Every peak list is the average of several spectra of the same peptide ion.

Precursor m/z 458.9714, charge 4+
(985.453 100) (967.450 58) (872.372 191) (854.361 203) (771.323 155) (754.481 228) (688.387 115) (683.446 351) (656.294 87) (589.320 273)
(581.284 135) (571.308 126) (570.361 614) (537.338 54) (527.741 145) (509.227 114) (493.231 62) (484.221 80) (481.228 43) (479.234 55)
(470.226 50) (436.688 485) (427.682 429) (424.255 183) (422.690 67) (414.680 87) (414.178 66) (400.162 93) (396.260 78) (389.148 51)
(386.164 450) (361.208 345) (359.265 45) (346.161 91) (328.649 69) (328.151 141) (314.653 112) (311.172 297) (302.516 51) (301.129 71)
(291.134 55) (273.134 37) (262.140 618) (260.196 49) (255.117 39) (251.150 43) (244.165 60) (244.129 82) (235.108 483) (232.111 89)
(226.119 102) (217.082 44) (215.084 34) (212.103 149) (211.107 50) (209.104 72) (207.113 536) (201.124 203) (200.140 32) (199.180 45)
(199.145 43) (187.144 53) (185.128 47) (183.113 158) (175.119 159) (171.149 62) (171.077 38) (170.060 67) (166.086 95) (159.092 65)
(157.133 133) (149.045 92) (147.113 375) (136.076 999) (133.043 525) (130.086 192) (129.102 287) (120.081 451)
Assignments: 147.113 [y1]; 262.140 [y2]; 361.208 [y3]; 589.320 [y5]; 688.387 [y6]; 209.104 [b2]; 346.161 [b3]; 509.227 [b4]; 255.117 [b4^2+]; 656.294 [b5]; 328.649 [b5^2+]; 771.323 [b6]; 386.164 [b6^2+]; 872.372 [b7]; 436.688 [b7^2+]; 985.453 [b8]; 493.231 [b8^2+]; 129.102 [y1-18]; 130.086 [y1-17]; 244.129 [y2-18]; 571.308 [y5-18]; 328.151 [b3-18]; 854.361 [b7-18]; 427.682 [b7-18^2+]; 967.450 [b8-18]; 484.221 [b8-18^2+]; 481.228 [a4]; 171.149 [int VV-28]; 199.145 [int VV]; 217.082 [int DT]; 273.134 [int HY-28]; 301.129 [int HY]; 389.148 [int C(cam)VE]; 120.081 [immonium F]; 133.043 [immonium C(cam)]; 136.076 [immonium Y]
Assignment: HAHYFDTLC(cam)VEVVDK
Assignment confidence: almost certain, 99%
PTMs: carbamidomethylation on C9
Chemical formula: C82H121N21O25S
Backbone bonds with an ion: 12 of 14
Stretches of unproven order: H1-A2, E11-V12

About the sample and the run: Species: Escherichia coli. Fragmented using HCD.